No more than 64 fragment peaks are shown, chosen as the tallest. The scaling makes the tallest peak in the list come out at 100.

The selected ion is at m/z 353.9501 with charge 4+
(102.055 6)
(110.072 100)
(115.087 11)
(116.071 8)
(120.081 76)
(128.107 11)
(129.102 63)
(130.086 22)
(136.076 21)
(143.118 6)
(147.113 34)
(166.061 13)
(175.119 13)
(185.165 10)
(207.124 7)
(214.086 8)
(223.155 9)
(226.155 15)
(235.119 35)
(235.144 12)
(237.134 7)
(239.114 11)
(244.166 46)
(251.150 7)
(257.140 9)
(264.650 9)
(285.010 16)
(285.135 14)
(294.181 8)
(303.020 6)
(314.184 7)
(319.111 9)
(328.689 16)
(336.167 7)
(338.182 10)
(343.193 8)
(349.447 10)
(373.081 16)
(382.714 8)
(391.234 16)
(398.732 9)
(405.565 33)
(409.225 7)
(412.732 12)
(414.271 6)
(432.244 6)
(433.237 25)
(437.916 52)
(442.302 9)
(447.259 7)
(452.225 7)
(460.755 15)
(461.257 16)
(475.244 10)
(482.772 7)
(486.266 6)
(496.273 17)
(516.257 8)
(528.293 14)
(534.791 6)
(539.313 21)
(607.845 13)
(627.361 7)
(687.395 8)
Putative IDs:
- TPHLVTHVHFPK [99%]
Monoisotopic mass: 1411.7725 Da
Mass error: -0.8 ppm
Intensity explained: 69%
Bond coverage: 11 of 11
From protein: Teneurin-m (Ten-m, O61307)
Precursor neutral mass: 1411.771 Da
Residues the ladder does not order: none
Marked peaks: immonium H (110.07); immonium F (120.08); y1-H2O (129.10); y11(3+) (437.92); y2 (244.17); internal PH (235.12); y1 (147.11); y10(3+) (405.57); y7(2+) (433.24); y1-NH3 (130.09); y9(2+) (539.31); y3 (391.23); y11(4+) (328.69); y2-H2O (226.16); y4 (528.29); internal HF (285.14); y10(2+) (607.85); internal TH (239.11); prec-H2O(4+) (349.45); internal THVH (475.24); internal VTH (338.18); internal HL-CO (223.16); internal HF-CO (257.14); y4(2+) (264.65); y6(2+) (382.71); y5 (627.36); internal HL (251.15); b3 (336.17); y8(2+) (482.77); internal HV (237.13); internal PH-CO (207.12); y5(2+) (314.18)

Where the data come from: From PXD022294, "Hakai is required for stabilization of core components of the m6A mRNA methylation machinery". The sample originates from Drosophila melanogaster. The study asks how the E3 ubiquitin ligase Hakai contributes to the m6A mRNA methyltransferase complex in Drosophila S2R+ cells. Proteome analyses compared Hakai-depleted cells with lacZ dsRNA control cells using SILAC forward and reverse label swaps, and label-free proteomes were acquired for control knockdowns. Sample details: strain: S2R+; material: cells; genotype: control knockdown (lacZ dsRNA). The digest was prepared with trypsin. Instrument used: Q Exactive Plus. Fragmentation used: HCD.